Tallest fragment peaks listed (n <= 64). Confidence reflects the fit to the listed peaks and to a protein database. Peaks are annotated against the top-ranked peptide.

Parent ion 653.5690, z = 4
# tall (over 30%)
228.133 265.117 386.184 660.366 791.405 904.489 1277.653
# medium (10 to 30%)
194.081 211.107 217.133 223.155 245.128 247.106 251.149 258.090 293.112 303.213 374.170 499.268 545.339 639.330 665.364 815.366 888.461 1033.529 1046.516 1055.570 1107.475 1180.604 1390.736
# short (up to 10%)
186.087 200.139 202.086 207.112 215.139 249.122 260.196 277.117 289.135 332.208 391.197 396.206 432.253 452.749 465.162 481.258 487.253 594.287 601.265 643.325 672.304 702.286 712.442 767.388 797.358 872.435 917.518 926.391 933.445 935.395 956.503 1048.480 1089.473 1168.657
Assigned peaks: 303.213 [y2], 432.253 [y3], 545.339 [y4], 660.366 [y5], 791.405 [y6], 396.206 [y6++], 904.489 [y7], 452.749 [y7++], 1033.529 [y8], 1180.604 [y9], 1277.653 [y10], 639.330 [y10++], 1390.736 [y11], 888.461 [y14++], 1046.516 [y18++], 228.133 [b2], 391.197 [b3], 211.107 [b2-NH3], 374.170 [b3-NH3], 200.139 [a2], 217.133 [int PF-CO], 245.128 [int PF], 249.122 [int FE-CO], 258.090 [int PC[Carbamidomethyl]], 265.117 [int YE-CO], 277.117 [int FE], 293.112 [int YE], 386.184 [int PC[Carbamidomethyl]K], 465.162 [int YEGD], 487.253 [int IPFE], 499.268 [int PC[Carbamidomethyl]KI]
Candidate: VQYEGDGSPC[Carbamidomethyl]KIPFEIMDLEKR (confidence 99%)
Modified residues: carbamidomethylation on C10 | Calculated mass: 2610.2458 Da | Intensity explained: 71% | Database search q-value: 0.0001 | Measured neutral mass: 2610.247 Da | Stretches of unproven order: V1-Q2, G5-S8, P9-K11, K21-R22

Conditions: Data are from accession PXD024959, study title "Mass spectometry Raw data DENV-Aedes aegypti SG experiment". Species in the dataset: Aedes aegypti and Dengue virus. The study looks for Aedes aegypti salivary gland proteins that bind dengue virus particles. Sucrose-purified DENV2 virions were incubated with or without salivary gland extract, re-purified on a sucrose gradient and analysed by LC-MS/MS in three biological replicates. Candidate binders were then tested by RNAi in cells and mosquitoes. The enzyme used for digestion was trypsin.